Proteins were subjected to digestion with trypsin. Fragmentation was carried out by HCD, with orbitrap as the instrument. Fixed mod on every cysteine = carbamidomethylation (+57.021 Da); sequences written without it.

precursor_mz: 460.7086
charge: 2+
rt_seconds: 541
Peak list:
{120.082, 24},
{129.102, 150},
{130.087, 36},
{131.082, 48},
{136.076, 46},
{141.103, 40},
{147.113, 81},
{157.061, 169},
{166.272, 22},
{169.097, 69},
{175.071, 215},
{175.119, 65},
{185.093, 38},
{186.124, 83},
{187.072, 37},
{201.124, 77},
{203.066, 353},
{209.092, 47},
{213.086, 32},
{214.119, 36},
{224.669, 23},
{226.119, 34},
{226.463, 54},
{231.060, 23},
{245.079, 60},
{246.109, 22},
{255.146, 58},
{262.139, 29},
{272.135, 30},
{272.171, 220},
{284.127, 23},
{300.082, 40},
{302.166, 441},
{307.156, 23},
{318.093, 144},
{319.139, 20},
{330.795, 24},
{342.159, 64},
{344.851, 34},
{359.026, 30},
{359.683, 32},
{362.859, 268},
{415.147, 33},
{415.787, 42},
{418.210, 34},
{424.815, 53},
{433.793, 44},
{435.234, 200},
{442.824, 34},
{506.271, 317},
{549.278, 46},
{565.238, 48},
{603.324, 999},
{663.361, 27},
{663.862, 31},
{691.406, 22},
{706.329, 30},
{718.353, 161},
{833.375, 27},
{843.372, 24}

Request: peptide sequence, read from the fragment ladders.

The precursor's neutral mass is 919.403 Da, given m/z 460.7086 and charge 2+.

With water plus a proton (19.018) as the starting point, the y ladder from the C-terminus reads:
y1 175.119: +156.101 = R
y2 272.171: +97.052 = P
y3 435.234: +163.063 = Y
y4 506.271: +71.037 = A
y5 603.324: +97.053 = P
y6 718.353: +115.029 = D
y7 833.375: +115.022 = D
Spacing between the final y ion and MH+: 87.03 = S

b ladder from the N-terminus, baseline proton = 1.007:
b2 203.066: +202.059 = a gap that may be A + M, or D + S (this step gives no order)
b3 318.093: +115.027 = D
b4 415.147: +97.054 = P

The assignment is SDDPAYPR, and calculation gives its mass as 919.404 Da.

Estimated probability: 99%
Peak identities: 136.08 -> imm(Y) | 141.10 -> internal-PA-CO | 169.10 -> internal-PA | 175.07 -> a2 | 175.12 -> y1 | 185.09 -> internal-DP-CO | 203.07 -> b2 | 213.09 -> internal-DP | 231.06 -> internal-DD | 255.15 -> y2-NH3 | 272.17 -> y2 | 300.08 -> b3-H2O | 302.17 -> y5++ | 318.09 -> b3 | 359.68 -> y6++ | 415.15 -> b4 | 418.21 -> y3-NH3 | 435.23 -> y3 | 506.27 -> y4 | 603.32 -> y5 | 718.35 -> y6 | 833.38 -> y7